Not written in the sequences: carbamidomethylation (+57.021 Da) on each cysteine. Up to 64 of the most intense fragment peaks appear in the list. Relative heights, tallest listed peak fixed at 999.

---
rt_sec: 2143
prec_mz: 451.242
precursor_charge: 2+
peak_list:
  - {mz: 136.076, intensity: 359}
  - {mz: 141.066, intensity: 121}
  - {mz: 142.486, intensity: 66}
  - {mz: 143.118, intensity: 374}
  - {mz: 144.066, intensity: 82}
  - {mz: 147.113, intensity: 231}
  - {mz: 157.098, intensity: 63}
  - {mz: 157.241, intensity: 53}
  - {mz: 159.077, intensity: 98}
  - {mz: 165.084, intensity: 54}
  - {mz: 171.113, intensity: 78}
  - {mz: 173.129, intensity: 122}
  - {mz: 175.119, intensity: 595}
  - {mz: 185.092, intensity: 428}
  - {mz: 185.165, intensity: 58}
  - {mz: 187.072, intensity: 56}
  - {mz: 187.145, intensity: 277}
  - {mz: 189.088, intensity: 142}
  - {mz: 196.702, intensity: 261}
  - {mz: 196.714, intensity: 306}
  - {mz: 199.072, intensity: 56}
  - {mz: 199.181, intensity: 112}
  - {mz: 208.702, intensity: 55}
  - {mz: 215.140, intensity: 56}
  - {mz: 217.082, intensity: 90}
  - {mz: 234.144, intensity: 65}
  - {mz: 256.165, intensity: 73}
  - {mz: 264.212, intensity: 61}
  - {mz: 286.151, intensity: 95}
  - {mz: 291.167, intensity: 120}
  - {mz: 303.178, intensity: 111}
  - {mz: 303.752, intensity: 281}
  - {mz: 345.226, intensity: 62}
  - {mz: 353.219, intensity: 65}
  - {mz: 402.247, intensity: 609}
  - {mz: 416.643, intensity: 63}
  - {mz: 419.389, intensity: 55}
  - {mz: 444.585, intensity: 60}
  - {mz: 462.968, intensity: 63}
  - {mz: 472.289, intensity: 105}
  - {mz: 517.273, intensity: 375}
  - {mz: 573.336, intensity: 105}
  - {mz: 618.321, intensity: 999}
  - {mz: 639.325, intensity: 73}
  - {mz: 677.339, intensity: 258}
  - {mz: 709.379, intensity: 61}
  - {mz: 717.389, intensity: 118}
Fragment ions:
175.119: y(1)
303.178: y(2)
402.247: y(3)
517.273: y(4)
618.321: y(5)
717.389: y(6)
185.092: b(2)
286.151: y(2)-NH3
157.098: a(2)
256.165: a(3)
143.118: int. AV-CO
171.113: int. AV
189.088: int. TD-CO
199.072: int. TD-H2O
217.082: int. TD
Best candidate: [Acetyl]-AAVTDVQR (very high)
Mods: acetylation on the N-terminus | Molecular formula: C37H64N12O14 | Theoretical neutral mass: 900.4665 Da | Matched intensity: 52% | Backbone bonds with an ion: 6 of 7 | Source protein: Dynactin subunit 3 (DCTN3, F6ZVN7) | Protein's organism: Equus caballus | Observed mass: 900.469 Da

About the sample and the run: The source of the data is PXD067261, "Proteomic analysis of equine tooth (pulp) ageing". Derived from Equus caballus. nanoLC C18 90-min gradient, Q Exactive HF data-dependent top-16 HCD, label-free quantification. Sample details: material: dental pulp of cheek tooth; extract: guanidine hydrochloride extract. enzyme=trypsin. The data come from Q Exactive HF.